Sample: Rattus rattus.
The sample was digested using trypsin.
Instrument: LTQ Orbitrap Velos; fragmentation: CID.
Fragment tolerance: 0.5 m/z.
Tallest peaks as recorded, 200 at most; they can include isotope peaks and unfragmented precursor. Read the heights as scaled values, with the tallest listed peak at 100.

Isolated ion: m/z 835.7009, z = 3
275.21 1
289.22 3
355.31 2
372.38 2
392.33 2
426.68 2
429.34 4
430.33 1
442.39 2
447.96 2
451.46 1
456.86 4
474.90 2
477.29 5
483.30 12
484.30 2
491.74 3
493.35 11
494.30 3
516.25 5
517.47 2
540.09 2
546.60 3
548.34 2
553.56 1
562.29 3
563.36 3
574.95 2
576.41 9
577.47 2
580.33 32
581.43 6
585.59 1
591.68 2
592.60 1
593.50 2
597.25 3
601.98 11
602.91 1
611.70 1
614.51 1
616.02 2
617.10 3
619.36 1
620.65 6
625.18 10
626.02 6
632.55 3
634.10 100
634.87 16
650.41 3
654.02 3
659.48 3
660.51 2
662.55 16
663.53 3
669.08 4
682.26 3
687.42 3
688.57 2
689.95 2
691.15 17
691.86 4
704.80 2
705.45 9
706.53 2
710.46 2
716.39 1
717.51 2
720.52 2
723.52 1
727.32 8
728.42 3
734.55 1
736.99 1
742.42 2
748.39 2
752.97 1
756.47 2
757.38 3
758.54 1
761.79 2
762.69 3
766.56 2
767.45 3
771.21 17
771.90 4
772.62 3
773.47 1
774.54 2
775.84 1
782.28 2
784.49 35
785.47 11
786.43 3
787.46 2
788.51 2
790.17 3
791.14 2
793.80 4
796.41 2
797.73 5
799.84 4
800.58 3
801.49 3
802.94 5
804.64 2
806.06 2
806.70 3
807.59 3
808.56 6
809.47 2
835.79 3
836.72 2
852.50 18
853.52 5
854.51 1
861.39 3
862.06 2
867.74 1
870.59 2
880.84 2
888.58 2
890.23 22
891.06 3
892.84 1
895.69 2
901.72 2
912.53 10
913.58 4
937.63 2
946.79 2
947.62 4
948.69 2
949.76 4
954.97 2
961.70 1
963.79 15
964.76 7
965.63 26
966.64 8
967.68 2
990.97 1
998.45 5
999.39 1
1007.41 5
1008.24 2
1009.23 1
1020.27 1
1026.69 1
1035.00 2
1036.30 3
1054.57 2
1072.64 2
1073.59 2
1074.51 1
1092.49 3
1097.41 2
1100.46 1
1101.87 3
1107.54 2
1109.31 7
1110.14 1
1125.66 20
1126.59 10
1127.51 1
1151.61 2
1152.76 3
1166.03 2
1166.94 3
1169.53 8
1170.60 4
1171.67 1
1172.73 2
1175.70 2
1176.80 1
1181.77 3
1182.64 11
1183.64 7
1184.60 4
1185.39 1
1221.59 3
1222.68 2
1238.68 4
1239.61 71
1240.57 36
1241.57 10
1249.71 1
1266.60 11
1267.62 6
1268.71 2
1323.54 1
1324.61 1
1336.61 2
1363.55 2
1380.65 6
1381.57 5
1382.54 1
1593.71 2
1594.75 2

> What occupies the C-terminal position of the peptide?
R, that is, arginine.

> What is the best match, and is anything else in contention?
1. [+304.2054]-GDVEM[+15.9949]LC[+57.0215]GGPPC[+57.0215]QGFSGM[+15.9949]NR - 99%

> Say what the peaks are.
289.22 y(2); 477.29 b(2); 483.30 b(6) 2+; 493.35 y(4); 494.30 y(4) 13C; 562.29 y(5)-H2O; 576.41 b(3); 577.47 b(3) 13C; 580.33 y(5); 581.43 y(5) 13C; 634.10 y(11) 2+; 662.55 y(12) 2+; 687.42 b(4)-H2O; 691.15 y(13) 2+; 705.45 b(4); 706.53 b(4) 13C; 727.32 y(6); 728.42 y(6) 13C; 767.45 y(7)-NH3; 771.21 y(14) 2+; 784.49 y(7); 785.47 y(7) 13C; 852.50 b(5); 853.52 b(5) 13C; 890.23 b(14) 2+; 912.53 y(8); 913.58 y(8) 13C; 947.62 b(6)-H2O; 948.69 b(6)-H2O 13C; 963.79 b(15) 2+; 965.63 b(6) or y(17) 2+; 1125.66 b(7); 1126.59 b(7) 13C; 1169.53 y(10); 1170.60 y(10) 13C; 1182.64 b(8); 1183.64 b(8) 13C; 1239.61 b(9); 1240.57 b(9) 13C; 1266.60 y(11); 1267.62 y(11) 13C; 1380.65 y(13); 1381.57 y(13) 13C; 1593.71 b(12); 1594.75 b(12) 13C

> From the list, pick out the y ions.
y2, y4, y5, y6, y7, y8, y10, y11, y12, y13 and y14.

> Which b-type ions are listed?
b2, b3, b4, b5, b6, b7, b8, b9, b12, b14 and b15.

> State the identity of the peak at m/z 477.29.
m/z: 477.29 | Ion: b(2) | Description: the first 2 residues (GD), charge 1+